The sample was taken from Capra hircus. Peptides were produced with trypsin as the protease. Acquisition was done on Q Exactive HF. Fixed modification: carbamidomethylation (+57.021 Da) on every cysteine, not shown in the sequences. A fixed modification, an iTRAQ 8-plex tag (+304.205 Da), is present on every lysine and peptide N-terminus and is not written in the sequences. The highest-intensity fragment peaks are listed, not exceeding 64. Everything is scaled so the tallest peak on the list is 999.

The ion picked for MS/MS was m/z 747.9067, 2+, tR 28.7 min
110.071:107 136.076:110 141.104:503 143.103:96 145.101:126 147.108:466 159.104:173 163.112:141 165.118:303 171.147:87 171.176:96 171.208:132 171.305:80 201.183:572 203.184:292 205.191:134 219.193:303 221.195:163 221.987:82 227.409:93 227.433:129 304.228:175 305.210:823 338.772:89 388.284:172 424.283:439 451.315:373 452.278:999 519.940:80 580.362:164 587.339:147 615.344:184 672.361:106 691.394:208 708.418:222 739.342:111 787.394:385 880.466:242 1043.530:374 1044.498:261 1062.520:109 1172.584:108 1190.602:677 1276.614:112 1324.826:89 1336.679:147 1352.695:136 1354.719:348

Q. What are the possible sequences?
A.
* FYGDQEK (confidence 99%)

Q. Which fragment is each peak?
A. 452.278 b1, 305.210 whole tag, 424.283 a1, 787.394 b4, 1043.530 y6, 451.315 y1, 1044.498 b6, 880.466 y5, 708.418 y3, 691.394 y3-NH3, 615.344 b2, 580.362 y2, 587.339 a2, 136.076 imm Y, 672.361 b3

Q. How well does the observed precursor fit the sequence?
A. The calculated m/z equals 747.9061; accordingly, the error equals +0.9 ppm.

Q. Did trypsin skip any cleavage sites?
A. It has none.

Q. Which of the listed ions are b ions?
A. b1, b2, b3, b4 and b6.

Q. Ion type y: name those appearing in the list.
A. y1, y2, y3, y5 and y6.